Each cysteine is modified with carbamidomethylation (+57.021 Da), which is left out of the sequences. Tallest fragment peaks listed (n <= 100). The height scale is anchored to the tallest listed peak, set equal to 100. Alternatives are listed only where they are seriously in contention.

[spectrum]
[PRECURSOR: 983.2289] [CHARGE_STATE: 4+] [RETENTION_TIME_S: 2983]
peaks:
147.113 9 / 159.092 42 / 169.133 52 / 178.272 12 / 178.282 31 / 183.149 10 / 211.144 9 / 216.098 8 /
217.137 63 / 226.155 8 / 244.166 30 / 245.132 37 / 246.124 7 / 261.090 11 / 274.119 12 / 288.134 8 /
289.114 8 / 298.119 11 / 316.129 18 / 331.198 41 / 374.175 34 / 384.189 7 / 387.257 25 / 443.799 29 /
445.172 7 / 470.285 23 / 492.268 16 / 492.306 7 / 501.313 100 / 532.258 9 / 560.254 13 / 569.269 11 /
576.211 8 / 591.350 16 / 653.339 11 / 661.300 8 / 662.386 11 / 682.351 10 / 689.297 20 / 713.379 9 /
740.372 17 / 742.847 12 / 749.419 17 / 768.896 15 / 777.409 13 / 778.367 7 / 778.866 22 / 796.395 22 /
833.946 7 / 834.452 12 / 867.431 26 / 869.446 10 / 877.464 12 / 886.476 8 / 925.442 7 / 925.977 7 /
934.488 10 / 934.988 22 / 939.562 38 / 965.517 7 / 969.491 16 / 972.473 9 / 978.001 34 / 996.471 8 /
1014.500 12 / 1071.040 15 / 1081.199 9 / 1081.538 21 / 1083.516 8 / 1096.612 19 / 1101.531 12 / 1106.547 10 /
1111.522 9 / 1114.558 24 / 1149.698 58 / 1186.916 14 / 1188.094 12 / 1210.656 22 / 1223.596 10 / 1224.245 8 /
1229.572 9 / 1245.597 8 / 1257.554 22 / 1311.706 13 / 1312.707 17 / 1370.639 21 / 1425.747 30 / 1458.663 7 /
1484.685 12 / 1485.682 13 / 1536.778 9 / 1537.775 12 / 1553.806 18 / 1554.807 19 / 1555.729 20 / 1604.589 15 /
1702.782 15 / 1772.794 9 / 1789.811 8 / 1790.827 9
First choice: LMEWEPGREEINAFSWSNSLQNTNIPHSAFISPK (99%)
Modifications: none
Calculated mass: 3928.8843 Da
Error: +0.6 ppm
Matched intensity: 65%
Backbone bonds with an ion: 27 of 33
Taxon: Homo sapiens
Neutral mass: 3928.886 Da
Stretches of unproven order: L1-M2, P6-E10, F30-I31
Peaks accounted for: y1 147.113, imm(W) 159.092, int IP-CO 183.149, int IP 211.144, int NT 216.098, a2 217.137, y2-H2O 226.155, y2 244.166, b2 245.132, int SW-CO 246.124, int ME 261.090, int SW 274.119, int EW-CO 288.134, int SNS 289.114, int EW-H2O 298.119, int EW 316.129, y3 331.198, b3 374.175, int EWE 445.172, y9++ 492.268, a4 532.258, b4 560.254, int PGREE 569.269, int MEWE 576.211, y5 591.350, int PHSAFI 653.339, a5 661.300, y6 662.386, int PGREEI 682.351, b5 689.297, y13++ 713.379, b12++ 742.847, y7 749.419, y14-NH3++ 768.896, y14++ 777.409, b13++ 778.367, y15++ 833.946, y15++ isotope 834.452, y8-NH3 869.446, y16++ 877.464, y8 886.476, y17-NH3++ 925.977, y17++ 934.488, y17++ isotope 934.988, y9-H2O 965.517, y18-NH3++ 969.491, y18++ 978.001, y19++ 1071.040, y29+++ 1081.199, y29+++ isotope 1081.538, y10 1096.612, y20++ 1114.558, y21++ 1188.094, y11 1210.656, b32+++ 1229.572, b10 1257.554, y12 1311.706, y12 isotope 1312.707, b11 1370.639, y13 1425.747, b12 1484.685, b12 isotope 1485.682, y14-NH3 1536.778, y14-NH3 isotope 1537.775, y14 1553.806, y14 isotope 1554.807, b13 1555.729, b14 1702.782, b15-NH3 1772.794, b15 1789.811, b15 isotope 1790.827

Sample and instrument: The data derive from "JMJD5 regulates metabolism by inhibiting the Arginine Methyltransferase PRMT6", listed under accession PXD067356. The study covers Homo sapiens and Mus musculus. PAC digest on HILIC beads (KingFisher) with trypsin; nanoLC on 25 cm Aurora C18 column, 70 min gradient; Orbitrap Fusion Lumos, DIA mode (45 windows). Experimental condition: genotype: JMJD5 catalytically dead mutant. Proteins were proteolysed with trypsin. Spectra from Orbitrap Fusion Lumos, fragmentation method HCD.